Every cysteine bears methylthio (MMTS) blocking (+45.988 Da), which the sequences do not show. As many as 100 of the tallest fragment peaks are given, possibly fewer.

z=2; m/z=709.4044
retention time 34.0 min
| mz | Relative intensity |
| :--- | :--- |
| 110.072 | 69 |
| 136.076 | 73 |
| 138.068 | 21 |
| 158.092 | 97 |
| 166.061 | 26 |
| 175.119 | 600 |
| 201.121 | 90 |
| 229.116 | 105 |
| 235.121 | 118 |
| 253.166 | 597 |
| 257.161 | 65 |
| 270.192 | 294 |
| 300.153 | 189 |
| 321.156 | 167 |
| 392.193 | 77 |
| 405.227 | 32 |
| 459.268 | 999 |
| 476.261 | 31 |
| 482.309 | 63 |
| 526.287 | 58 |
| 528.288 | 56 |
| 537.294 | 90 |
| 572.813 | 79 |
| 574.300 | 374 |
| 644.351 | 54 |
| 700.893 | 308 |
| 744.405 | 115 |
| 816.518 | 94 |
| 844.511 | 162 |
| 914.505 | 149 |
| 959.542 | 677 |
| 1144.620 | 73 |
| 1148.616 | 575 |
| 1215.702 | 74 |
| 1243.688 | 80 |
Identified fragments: y1 +R (175.119), y5 (459.268), y6 +N(+0.98) (574.300), y8 +AV (744.405), y10 +AV (914.505), y11²⁺ +H (526.287), y12 +P (1148.616), b2 +LR (270.192), b8 (844.511), b9 +N(+0.98) (959.542), b11²⁺ +GG (537.294), b12 +A (1144.620), b12²⁺ (572.813), b13 +V (1243.688), y1-NH3 (158.092), y2-NH3 (257.161), y13-NH3²⁺ (644.351), b2-NH3 (253.166), b11-H2O²⁺ (528.288), a8 (816.518), a13 (1215.702), parent-NH3²⁺ (700.893), PH internal (235.121), PHAV internal (405.227), PHAVA internal (476.261), immonium H (110.072)
Call: LRPHAVAVN(+0.98)GGAVR
Chance of being right: 99%
Chemical formula: C61H104N22O17
Monoisotopic mass: 1416.7950 Da
Bond coverage: 9 of 13
Neutral mass: 1416.794 Da

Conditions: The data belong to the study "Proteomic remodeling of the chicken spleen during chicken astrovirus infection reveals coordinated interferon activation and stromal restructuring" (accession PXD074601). Organism(s): Gallus gallus. The study asks how chicken astrovirus infection, linked to white chick syndrome, changes the spleen proteome. Twenty-one-day-old specific-pathogen-free White Leghorn chickens were orally infected with the virus or given PBS, and spleens taken 4 days later were compared by label-free quantitative proteomics and integrated with earlier RNA-seq data. Recorded for this sample: strain: specific-pathogen-free White Leghorn; material: spleen; time: 4 days post-infection. The protease here was trypsin. Acquired on Q Exactive.